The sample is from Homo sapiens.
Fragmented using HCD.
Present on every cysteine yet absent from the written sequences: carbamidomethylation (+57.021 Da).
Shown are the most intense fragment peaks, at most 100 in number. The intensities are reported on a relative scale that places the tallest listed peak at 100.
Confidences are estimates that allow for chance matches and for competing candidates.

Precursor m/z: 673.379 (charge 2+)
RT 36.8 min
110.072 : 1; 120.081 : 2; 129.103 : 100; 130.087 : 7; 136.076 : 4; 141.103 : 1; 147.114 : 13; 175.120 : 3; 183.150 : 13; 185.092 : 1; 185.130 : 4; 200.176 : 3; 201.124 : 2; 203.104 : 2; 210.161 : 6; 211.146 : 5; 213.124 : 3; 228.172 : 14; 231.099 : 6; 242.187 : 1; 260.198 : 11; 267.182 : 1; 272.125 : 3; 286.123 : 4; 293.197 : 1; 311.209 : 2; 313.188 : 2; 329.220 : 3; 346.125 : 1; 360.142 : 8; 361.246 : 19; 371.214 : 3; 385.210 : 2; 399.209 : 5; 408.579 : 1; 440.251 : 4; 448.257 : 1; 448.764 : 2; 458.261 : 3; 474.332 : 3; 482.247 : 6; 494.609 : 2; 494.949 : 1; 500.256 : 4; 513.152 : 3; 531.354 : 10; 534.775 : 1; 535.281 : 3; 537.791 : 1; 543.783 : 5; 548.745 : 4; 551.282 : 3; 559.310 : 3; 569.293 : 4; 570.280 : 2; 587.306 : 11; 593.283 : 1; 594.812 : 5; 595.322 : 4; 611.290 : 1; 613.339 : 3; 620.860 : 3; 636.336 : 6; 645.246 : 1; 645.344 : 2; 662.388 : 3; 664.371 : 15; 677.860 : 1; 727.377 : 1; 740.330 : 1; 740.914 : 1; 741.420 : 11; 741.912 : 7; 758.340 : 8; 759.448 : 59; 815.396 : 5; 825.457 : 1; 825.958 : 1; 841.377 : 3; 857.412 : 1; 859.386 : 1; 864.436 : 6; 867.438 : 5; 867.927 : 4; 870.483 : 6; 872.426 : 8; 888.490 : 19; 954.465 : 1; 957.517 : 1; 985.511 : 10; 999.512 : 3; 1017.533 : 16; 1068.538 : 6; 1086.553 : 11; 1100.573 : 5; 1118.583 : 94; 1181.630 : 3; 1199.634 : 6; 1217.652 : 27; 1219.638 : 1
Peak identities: y1-H2O = 129.10 | y1-NH3 = 130.09 | y1 = 147.11 | a2 = 200.18 | VT internal = 201.12 | TE-CO internal = 203.10 | b2-H2O = 210.16 | b2-NH3 = 211.15 | b2 = 228.17 | TE internal = 231.10 | y2-H2O = 242.19 | y2 = 260.20 | PMG internal = 286.12 | b3-H2O = 311.21 | b3 = 329.22 | TEE internal = 360.14 | y3 = 361.25 | PMGI internal = 399.21 | b4-H2O = 440.25 | b4 = 458.26 | y4 = 474.33 | PMGIT internal = 500.26 | y5 = 531.35 | b10-H2O^2 = 534.78 | b10^2 = 543.78 | y10-NH3^2 = 551.28 | a5 = 559.31 | b5-H2O = 569.29 | b5-NH3 = 570.28 | b5 = 587.31 | PMGITL internal = 613.34 | y6 = 662.39 | p-H2O^2 = 664.37 | y7 = 759.45 | b7 = 815.40 | y8-H2O = 870.48 | b8 = 872.43 | y8 = 888.49 | a9 = 957.52 | b9 = 985.51 | y9-H2O = 999.51 | y9 = 1017.53 | b10-H2O = 1068.54 | b10 = 1086.55 | y10-H2O = 1100.57 | y10 = 1118.58 | b11-H2O = 1181.63 | b11 = 1199.63 | y11 = 1217.65
ID: KVTEEPMGITLK - very high
Modifications: none | Elemental formula: C59H104N14O19S | Monoisotopic mass: 1344.7323 Da | Explained intensity: 79% | Bonds covered: 11 of 11 | Protein match: 55 kDa erythrocyte membrane protein (MPP1, Q00013) | Residues: 76-87 | Order not shown by the fragments: none